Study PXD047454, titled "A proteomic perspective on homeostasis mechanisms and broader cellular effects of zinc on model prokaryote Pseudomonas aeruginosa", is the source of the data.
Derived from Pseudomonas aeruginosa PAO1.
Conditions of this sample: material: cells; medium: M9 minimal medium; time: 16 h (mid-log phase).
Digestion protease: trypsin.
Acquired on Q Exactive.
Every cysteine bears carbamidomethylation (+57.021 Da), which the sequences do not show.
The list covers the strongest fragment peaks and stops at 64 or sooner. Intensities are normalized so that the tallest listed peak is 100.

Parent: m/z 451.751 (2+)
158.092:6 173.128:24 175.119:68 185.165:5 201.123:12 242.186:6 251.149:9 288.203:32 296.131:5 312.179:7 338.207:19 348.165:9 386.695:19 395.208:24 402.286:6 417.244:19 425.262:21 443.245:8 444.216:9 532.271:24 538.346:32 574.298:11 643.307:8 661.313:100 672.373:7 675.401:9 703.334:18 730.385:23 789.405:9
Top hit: LKEDELR
Probability correct: 0.99
Chemical formula: C38H67N11O14
Monoisotopic mass: 901.4869 Da
Explained intensity: 58%
Cleavages seen: 6 of 6
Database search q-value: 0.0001
Source protein: RNA polymerase sigma-54 factor (rpoN, P49988)
Residues: 261-267
Order not shown by the fragments: none
Identified fragments: y1 = 175.119, y2 = 288.203, y3 = 417.244, y4 = 532.271, y5 = 661.313, y6 = 789.405, y6++ = 395.208, b2 = 242.186, y1-NH3 = 158.092, y5-H2O = 643.307, y6-NH3++ = 386.695